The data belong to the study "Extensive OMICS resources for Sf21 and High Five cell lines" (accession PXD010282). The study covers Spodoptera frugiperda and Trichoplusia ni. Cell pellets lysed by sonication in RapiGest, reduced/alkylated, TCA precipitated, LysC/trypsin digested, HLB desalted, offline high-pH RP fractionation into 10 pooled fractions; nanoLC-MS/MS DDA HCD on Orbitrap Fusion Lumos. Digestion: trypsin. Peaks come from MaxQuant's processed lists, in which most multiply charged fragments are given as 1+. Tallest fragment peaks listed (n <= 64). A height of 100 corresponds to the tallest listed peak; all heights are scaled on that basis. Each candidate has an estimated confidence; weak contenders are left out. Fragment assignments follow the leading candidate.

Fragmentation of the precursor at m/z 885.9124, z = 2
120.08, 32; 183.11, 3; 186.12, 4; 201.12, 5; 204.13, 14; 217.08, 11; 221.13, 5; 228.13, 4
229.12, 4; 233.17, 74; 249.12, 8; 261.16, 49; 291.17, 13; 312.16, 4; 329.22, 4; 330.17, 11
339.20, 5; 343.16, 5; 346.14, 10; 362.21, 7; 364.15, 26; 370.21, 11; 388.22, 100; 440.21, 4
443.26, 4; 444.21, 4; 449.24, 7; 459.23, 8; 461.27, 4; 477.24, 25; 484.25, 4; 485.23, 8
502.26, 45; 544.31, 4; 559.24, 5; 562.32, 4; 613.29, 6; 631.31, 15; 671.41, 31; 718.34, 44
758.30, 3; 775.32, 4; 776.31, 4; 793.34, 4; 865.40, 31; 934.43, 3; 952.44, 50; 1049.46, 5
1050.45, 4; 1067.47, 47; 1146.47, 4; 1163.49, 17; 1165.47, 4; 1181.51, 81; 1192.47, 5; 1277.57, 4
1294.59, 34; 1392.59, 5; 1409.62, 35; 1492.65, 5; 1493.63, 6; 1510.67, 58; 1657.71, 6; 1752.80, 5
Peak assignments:
  204.13 y_2 +GK
  291.17 y_3 +S
  388.22 y_4 +P
  502.26 y_5 +N
  631.31 y_6 +E
  718.34 y_7 +S
  865.40 y_8 +F
  952.44 y_9 +S
  1067.47 y_10 +D
  1181.51 y_11 +N
  1294.59 y_12 +L
  1409.62 y_13 +D
  1510.67 y_14 +T
  261.16 b_2 +IF
  362.21 b_3 +T
  477.24 b_4 +D
  186.12 y_2-H2O
  370.21 y_4-H2O
  484.25 y_5-H2O
  485.23 y_5-NH3
  613.29 y_6-H2O
  934.43 y_9-H2O
  1049.46 y_10-H2O
  1163.49 y_11-H2O
  1277.57 y_12-NH3
  1392.59 y_13-NH3
  1492.65 y_14-H2O
  1493.63 y_14-NH3
  459.23 b_4-H2O
  233.17 a_2
  449.24 a_4
  201.12 int DL-CO
  217.08 int TD
  221.13 int FT-CO
  228.13 int LN
  229.12 int DL
  249.12 int FT
  312.16 int TDL-H2O
  330.17 int TDL
  343.16 int DLN
  346.14 int FTD-H2O
  364.15 int FTD
  444.21 int TDLN
  120.08 imm(F)
Best hit: IFTDLNDSFSENPSGK
Match probability: 99%
Modifications: none; Molecular formula: C77H115N19O29; Calculated monoisotopic mass: 1769.8108 Da; Precursor mass error: -0.3 ppm; Share of listed intensity explained: 89%; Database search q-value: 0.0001; Precursor neutral mass: 1769.810 Da; Order not fixed by the main ion series: I1-F2, G15-K16